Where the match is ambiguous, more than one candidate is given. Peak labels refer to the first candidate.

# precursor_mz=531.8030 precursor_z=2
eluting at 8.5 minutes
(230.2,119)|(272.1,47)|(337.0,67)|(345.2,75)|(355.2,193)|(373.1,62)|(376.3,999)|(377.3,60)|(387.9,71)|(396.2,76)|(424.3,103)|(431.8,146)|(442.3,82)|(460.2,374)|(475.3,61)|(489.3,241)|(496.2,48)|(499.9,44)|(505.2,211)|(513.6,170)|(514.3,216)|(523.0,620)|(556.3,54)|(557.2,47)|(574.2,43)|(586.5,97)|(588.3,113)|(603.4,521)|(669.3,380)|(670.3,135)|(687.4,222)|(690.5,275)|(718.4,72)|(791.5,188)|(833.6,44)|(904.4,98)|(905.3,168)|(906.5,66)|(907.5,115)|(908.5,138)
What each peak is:
376.3 y1
489.3 y2
603.4 y3
690.5 y4
791.5 y5
396.2 y5++
431.8 y6++
272.1 b3
373.1 b4
460.2 b5
574.2 b6
687.4 b7
586.5 y3-NH3
355.2 b4-H2O
556.3 b6-H2O
669.3 b7-H2O
345.2 a4
523.0 p-H2O++
377.3 y1 isotope
Call: EAATSNLK(tmt)
Probability correct: 0.99
Formula: C42[13C]4H80N11[15N]O16; Calculated monoisotopic mass: 1061.5920 Da; Matched intensity: 68%; Neutral mass: 1061.591 Da; Residues the ladder does not order: E1-A2

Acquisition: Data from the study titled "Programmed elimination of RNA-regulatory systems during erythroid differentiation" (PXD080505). Organisms in this study: Homo sapiens and Mus musculus. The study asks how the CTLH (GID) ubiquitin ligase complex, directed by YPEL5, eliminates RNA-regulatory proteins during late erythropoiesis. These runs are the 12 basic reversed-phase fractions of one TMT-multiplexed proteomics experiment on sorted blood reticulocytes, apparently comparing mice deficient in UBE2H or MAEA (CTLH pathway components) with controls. The sample: material: sorted blood reticulocytes; method: TMT multiplexed, SPS-MS3 with FAIMS; fraction: BPRP fraction 06. Peptides were produced with trypsin as the protease. Ions fragmented via CID. Fragments were measured at unit resolution, so match them within 0.5 m/z.